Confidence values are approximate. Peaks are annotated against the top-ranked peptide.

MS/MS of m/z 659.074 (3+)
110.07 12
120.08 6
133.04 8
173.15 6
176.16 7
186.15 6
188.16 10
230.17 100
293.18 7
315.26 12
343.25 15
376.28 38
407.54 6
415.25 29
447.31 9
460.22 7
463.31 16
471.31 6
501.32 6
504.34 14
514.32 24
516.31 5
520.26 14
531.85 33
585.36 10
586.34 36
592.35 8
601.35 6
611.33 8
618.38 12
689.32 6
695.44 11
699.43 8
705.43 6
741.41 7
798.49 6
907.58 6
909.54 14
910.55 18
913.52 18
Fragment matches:
* 376.28 = y1+
* 463.31 = y2+
* 592.35 = y3+
* 705.43 = y4+
* 531.85 = y5++
* 695.44 = y8++
* 343.25 = b1+
* 471.31 = b2+
* 586.34 = b3+
* 699.43 = b4+
* 798.49 = b5+
* 913.52 = b6+
* 315.26 = a1+
* 230.17 = intact tag
Hits:
1) (tmt)-LQDLVDK(tmt)LQ(deam)SK(tmt)	99%
Elemental formula: C80[13C]12H158N17[15N]3O26
Share of listed intensity explained: 54%
Cleavages seen: 10 of 10
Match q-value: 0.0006
Protein: Myosin-1 (Myh1, Q5SX40)
Protein positions: 1871-1881
Neutral mass: 1974.200 Da
Stretches of unproven order: none

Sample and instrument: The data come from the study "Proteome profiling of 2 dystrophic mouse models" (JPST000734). The sample was prepared from Mus musculus. Proteins were proteolysed with trypsin. Acquisition details: instrument Q Exactive, fragmentation HCD.